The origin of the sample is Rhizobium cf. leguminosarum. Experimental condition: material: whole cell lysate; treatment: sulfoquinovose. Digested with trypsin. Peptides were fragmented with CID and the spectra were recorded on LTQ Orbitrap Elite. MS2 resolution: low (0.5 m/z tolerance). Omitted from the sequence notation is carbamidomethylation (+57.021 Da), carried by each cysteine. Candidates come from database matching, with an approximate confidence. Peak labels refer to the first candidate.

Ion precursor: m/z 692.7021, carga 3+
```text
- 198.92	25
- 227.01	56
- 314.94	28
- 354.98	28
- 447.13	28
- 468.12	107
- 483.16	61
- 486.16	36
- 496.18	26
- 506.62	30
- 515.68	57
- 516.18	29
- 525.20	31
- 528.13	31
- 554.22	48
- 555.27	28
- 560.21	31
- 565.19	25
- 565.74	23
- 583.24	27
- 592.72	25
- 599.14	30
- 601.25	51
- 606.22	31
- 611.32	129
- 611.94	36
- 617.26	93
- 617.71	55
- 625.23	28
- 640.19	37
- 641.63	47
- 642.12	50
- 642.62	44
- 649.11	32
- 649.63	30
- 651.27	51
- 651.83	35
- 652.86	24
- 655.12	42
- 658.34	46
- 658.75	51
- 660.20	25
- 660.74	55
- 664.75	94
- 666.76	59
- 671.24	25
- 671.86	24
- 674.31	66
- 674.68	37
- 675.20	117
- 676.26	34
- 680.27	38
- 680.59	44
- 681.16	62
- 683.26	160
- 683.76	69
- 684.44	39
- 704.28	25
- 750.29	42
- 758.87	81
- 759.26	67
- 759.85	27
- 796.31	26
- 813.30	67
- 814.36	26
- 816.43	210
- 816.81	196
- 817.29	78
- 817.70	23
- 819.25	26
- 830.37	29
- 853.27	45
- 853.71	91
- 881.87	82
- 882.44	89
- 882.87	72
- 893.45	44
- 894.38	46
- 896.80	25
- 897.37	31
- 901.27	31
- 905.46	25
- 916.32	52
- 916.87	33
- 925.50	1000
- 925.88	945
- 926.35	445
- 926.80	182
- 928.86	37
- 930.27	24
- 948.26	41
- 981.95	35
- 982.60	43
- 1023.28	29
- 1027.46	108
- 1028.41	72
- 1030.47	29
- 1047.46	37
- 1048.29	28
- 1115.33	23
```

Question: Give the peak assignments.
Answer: 468.12 [y4], 758.87 [y14^2+], 816.43 [y15^2+ +D], 882.44 [y16^2+ +M], 925.50 [y17^2+ +S], 560.21 [b5], 853.71 [b16^2+], 675.20 [b13-18^2+]

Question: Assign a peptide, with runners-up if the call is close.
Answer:
  ILSMDQSTAVHPSQLPPVR (confidence 99%)

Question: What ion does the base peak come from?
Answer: m/z 925.50 corresponds to y17^2+, i.e. the last 17 residues (SMDQSTAVHPSQLPPVR), charge 2+.

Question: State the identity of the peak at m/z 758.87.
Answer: The signal at m/z 758.87 is annotated y14^2+: the last 14 residues (QSTAVHPSQLPPVR), charge 2+.